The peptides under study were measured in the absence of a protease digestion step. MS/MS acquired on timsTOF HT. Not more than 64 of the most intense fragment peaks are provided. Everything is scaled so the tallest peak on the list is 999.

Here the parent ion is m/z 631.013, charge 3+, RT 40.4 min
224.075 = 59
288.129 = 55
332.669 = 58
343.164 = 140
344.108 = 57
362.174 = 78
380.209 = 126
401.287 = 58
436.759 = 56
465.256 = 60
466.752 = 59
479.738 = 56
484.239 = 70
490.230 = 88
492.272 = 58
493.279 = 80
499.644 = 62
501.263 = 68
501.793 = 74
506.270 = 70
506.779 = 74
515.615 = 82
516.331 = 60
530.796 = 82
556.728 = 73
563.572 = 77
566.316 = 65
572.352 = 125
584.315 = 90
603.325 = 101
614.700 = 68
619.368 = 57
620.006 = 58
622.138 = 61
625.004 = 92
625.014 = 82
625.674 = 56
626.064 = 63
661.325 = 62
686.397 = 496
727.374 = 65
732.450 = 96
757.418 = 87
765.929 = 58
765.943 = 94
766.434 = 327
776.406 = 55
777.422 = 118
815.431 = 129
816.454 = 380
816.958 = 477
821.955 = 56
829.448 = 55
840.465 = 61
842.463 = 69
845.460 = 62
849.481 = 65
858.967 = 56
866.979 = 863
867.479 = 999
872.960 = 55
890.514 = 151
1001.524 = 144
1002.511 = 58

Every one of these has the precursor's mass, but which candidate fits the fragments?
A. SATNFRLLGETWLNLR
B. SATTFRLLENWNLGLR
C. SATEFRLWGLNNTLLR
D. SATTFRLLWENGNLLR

Option: D; peptide: SATTFRLLWENGNLLR. Matches among the b and y ions: 3 for A, 10 for B, 4 for C and 14 for D.

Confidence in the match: 99%
Matched peaks:
mz,ion
401.287,y3+
572.352,y5+
686.397,y6+
815.431,y7+
1001.524,y8+
501.263,y8++
765.929,y12++
816.454,y13++
866.979,y14++
332.669,b6++
777.422,b7+
890.514,b8+
603.325,b10++
858.967,b15++
757.418,y12-NH3++
343.164,b4-H2O+
490.230,b5-H2O+
380.209,b7-H2O++
436.759,b8-H2O++
625.004,parent-H2O+++
506.270,int. TTFR
816.958,y13++ M+1
867.479,y14++ M+1